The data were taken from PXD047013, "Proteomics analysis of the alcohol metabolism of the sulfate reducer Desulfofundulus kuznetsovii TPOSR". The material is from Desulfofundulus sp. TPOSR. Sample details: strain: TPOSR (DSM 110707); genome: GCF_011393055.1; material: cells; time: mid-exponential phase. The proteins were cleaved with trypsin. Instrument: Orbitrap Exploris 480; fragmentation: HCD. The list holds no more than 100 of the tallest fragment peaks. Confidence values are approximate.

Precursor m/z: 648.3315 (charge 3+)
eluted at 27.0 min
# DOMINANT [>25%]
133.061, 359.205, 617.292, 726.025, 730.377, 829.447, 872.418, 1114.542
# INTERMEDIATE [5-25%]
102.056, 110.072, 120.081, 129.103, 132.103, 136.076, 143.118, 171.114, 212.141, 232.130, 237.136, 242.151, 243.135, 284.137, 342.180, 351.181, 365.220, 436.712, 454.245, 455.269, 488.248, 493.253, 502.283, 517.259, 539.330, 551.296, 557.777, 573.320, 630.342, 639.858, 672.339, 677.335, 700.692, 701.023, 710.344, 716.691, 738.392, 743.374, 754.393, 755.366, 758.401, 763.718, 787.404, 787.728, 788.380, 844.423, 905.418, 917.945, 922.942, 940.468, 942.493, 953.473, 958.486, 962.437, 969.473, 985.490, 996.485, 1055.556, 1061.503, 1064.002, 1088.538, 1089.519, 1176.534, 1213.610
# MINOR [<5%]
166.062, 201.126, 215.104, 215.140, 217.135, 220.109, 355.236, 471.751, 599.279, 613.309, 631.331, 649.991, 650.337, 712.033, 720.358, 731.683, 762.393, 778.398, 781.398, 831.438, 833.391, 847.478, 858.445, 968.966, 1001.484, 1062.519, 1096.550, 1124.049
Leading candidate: GISREEAEIEVLEEPSR
Confidence: 0.99
Mods: none; Theoretical neutral mass: 1941.9643 Da; Precursor mass error: +4.3 ppm; Explained intensity: 35%; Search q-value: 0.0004; Source protein: RNA-binding protein KhpB (khpB, A0A1M6D2K9); Position in protein: 23-39; Specificity: one end was not made by the enzyme; Order not shown by the fragments: G1-I2, S3-E6, P15-R17
Marked peaks: 102.056 imm. E | 143.118 a2 | 171.114 b2 | 342.180 y3-NH3 | 359.205 y3 | 436.712 b8²⁺ | 488.248 y4 | 493.253 b9²⁺ | 557.777 b10²⁺ | 599.279 y5-H2O | 617.292 y5 | 672.339 b6 | 730.377 y6 | 743.374 b7 | 829.447 y7 | 844.423 a8 | 872.418 b8 | 940.468 y8-H2O | 958.486 y8 | 985.490 b9 | 1114.542 b10 | 1213.610 b11